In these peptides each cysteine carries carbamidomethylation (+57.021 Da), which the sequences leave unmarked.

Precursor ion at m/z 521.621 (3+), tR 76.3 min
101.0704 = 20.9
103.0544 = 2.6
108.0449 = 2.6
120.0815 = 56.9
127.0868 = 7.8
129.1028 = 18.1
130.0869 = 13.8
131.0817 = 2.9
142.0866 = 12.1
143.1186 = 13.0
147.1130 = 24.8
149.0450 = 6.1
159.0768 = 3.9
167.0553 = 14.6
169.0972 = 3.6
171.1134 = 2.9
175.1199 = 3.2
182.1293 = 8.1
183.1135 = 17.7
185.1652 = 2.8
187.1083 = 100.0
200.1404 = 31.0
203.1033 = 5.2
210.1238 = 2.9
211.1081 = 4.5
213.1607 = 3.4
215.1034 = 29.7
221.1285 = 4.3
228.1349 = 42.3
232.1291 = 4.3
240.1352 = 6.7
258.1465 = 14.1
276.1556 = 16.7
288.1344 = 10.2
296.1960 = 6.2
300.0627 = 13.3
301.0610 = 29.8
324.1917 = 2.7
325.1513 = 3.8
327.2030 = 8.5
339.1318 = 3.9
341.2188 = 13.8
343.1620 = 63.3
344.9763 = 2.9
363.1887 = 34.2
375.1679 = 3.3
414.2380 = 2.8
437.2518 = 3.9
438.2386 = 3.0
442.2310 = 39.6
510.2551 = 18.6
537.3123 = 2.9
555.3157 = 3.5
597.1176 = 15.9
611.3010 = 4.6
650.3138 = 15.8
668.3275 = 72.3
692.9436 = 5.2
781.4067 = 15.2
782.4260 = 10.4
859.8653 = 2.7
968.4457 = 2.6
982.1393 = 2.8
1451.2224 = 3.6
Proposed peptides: {"DVQVLNLLGTFSEK": 0.99}
Modified residues: none
Elemental formula: C70H115N17O23
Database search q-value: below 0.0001
Measured neutral mass: 1561.841 Da
Fragment annotation: [(187.1083, "a2+"), (668.3275, "y6+"), (343.1620, "b3+"), (120.0815, "immonium F"), (228.1349, "internal VQ"), (442.2310, "b4+"), (363.1887, "y3+"), (200.1404, "internal VQ-CO"), (215.1034, "b2+"), (147.1130, "y1+"), (101.0704, "immonium Q"), (510.2551, "y4+"), (129.1028, "y1-H2O+"), (276.1556, "y2+"), (650.3138, "y6-H2O+"), (781.4067, "y7+"), (258.1465, "y2-H2O+"), (341.2188, "internal QVL"), (130.0869, "y1-NH3+"), (143.1186, "internal LG-CO"), (327.2030, "internal VQV"), (611.3010, "y5+"), (159.0768, "internal GT"), (325.1513, "b3-H2O+"), (555.3157, "b5+"), (213.1607, "internal VL"), (171.1134, "internal LG"), (131.0817, "internal GT-CO"), (414.2380, "a4+"), (185.1652, "internal VL-CO")]

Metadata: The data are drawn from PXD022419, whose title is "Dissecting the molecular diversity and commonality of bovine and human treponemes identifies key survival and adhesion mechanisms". Conditions of this sample: material: cell pellet. Proteins were proteolysed with trypsin. The peptides were measured on Q Exactive.